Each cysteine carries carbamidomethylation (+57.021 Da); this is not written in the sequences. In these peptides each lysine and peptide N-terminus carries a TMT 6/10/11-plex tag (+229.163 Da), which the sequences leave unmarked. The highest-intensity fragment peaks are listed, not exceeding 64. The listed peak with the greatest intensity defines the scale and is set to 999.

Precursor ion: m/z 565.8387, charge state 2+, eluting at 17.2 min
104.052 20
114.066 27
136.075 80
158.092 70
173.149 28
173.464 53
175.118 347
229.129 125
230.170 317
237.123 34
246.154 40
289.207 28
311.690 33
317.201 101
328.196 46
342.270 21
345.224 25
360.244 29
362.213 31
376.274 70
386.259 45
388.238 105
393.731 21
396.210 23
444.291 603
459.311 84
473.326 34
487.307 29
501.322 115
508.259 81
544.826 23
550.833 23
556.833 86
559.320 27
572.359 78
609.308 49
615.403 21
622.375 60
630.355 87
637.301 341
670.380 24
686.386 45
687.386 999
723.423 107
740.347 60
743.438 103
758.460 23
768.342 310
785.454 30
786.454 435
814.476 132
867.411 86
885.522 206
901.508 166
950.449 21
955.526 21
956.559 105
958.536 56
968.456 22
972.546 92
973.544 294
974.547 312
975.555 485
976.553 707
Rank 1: SAIADVVAR - very high
Modified residues: only the fixed ones
Calculated monoisotopic mass: 1129.6658 Da
Backbone bonds with an ion: 8 of 8
Protein match: Putative 60S ribosomal protein (CTHT_0059140, G0SD68)
Location: 10-18
Species: Chaetomium thermophilum
Neutral mass: 1129.663 Da
Order not fixed by the main ion series: none
Matched peaks:
| m/z | ion |
|---|---|
| 175.118 | y1 |
| 246.154 | y2 |
| 345.224 | y3 |
| 444.291 | y4 |
| 559.320 | y5 |
| 630.355 | y6 |
| 743.438 | y7 |
| 814.476 | y8 |
| 317.201 | b1 |
| 388.238 | b2 |
| 501.322 | b3 |
| 572.359 | b4 |
| 687.386 | b5 |
| 786.454 | b6 |
| 885.522 | b7 |
| 956.559 | b8 |
| 158.092 | y1-NH3 |
| 229.129 | y2-NH3 |
| 328.196 | y3-NH3 |
| 289.207 | a1 |
| 360.244 | a2 |
| 473.326 | a3 |
| 758.460 | a6 |
| 556.833 | p-H2O++ |
| 230.170 | whole tag |

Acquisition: Origin (species): Thermochaetoides thermophila. Recorded for this sample: strain: CGMCC 3.17990; material: mycelium; medium: CCM medium; time: 3 days growth; temperature: 30, 50 and 55 °C mixed in one TMT set; fraction: 7. The peptides come from proteins digested with trypsin. Instrument: Q Exactive Plus, HCD.